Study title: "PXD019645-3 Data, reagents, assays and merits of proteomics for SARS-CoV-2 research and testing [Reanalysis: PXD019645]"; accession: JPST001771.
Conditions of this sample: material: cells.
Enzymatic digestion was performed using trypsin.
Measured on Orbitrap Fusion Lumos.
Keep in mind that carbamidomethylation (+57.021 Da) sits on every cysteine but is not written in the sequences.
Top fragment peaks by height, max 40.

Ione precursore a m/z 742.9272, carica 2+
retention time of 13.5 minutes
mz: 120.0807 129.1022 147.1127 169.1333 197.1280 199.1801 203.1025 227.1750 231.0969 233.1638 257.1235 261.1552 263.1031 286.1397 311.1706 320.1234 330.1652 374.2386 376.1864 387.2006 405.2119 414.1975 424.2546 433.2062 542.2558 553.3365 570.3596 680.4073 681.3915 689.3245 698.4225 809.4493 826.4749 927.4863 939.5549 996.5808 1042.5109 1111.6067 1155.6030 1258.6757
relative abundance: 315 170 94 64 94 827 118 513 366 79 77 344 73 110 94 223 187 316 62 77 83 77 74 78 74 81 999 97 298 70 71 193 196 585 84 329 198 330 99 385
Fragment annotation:
y1 +K	147.1127
y2 +N	261.1552
y5 +PVL	570.3596
y6 +Q	698.4225
y7 +Q	826.4749
y8 +L	939.5549
y9 +G	996.5808
y11 +FD	1258.6757
b2 +LL	227.1750
b3 +F	374.2386
b10	1111.6067
y1-H2O	129.1022
y5-NH3	553.3365
y6-NH3	681.3915
y7-NH3	809.4493
a2	199.1801
int PV-CO	169.1333
int PV	197.1280
int QQ	257.1235
int FD	263.1031
int DGL	286.1397
int FDG	320.1234
int LFD	376.1864
int DGLQ	414.1975
int PVLN	424.2546
int LFDG	433.2062
immonium F	120.0807
Ranking:
  LLFDGLQQPVLNK	secure
Mods: none; Theoretical neutral mass: 1483.8399 Da; Share of listed intensity explained: 75%; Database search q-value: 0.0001